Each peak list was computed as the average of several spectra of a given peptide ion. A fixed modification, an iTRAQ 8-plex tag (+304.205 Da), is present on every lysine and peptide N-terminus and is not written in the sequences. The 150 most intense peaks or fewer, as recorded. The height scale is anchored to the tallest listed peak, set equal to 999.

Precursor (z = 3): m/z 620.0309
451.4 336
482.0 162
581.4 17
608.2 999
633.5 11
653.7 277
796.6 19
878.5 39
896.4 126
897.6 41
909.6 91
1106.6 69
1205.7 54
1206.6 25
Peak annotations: y1 +K (451.4), y6²⁺ (482.0), b2 +FE (581.4), b5 +DLS (896.4), b7 +PI (1106.6), b8 +V (1205.7), b5-H2O (878.5), b9²⁺ or y3 (653.7), b5 iso1 (897.6), b8 iso1 (1206.6)
Likeliest peptide: FEDLSPIVTTK
ID confidence: 0.99
Calculated mass: 1857.0709 Da | Intensity explained: 51% | Cleavages seen: 5 of 10 | From protein: Phenylalanine--tRNA ligase, chloroplastic/mitochondrial (At3g58140, Q94K73) | Location: 119-129 | Protein's organism: Arabidopsis thaliana

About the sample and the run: Taxonomy: Arabidopsis thaliana. Fragment ions were generated by CID. Fragment tolerance: 0.5 m/z.